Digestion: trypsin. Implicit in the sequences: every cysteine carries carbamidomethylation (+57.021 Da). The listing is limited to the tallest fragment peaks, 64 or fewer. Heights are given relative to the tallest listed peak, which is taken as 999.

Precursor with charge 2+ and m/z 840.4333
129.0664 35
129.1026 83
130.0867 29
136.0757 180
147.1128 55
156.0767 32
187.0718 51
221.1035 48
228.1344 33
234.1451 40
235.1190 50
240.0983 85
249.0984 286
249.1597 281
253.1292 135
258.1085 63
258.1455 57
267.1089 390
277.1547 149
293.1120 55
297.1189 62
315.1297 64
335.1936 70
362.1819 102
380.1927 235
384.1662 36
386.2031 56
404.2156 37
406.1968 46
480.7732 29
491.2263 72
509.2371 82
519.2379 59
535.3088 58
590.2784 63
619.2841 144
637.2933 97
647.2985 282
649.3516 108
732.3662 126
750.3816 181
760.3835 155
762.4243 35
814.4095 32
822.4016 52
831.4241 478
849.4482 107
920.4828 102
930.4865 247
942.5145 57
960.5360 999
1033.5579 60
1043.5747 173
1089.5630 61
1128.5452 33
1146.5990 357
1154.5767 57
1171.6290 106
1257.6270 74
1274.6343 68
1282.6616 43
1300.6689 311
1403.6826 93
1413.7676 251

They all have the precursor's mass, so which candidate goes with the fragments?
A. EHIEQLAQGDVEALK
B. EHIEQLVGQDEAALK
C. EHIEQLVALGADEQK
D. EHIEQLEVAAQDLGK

Option C: EHIEQLVALGADEQK. How many b and y ions match? 11 for A, 13 for B, 20 for C and 11 for D.

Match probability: 99%
Ions assigned: {"129.07": "int. GA", "129.10": "y1-H2O", "130.09": "y1-NH3", "147.11": "y1", "187.07": "int. AD", "240.10": "int. EQ-H2O", "249.10": "b2-H2O", "258.11": "int. EQ", "258.15": "y2-NH3", "267.11": "b2", "362.18": "b3-H2O", "380.19": "b3", "386.20": "y3-H2O", "404.22": "y3", "491.23": "b4-H2O", "509.24": "b4", "519.24": "y4", "590.28": "y5", "619.28": "b5-H2O", "637.29": "b5", "647.30": "y6", "732.37": "b6-H2O", "750.38": "b6", "760.38": "y7", "831.42": "y8", "849.45": "b7", "920.48": "b8", "930.49": "y9", "1033.56": "b9", "1043.57": "y10", "1171.63": "y11", "1282.66": "y12-H2O", "1300.67": "y12", "1413.77": "y13"}
Likely co-fragmented peptide: LYEQGEPTINSLTSK (2+), giving y2 234.15, b2 277.15, y3 335.19, b3 406.20, y5 535.31, y6 649.35, y9 960.54, y11 1146.60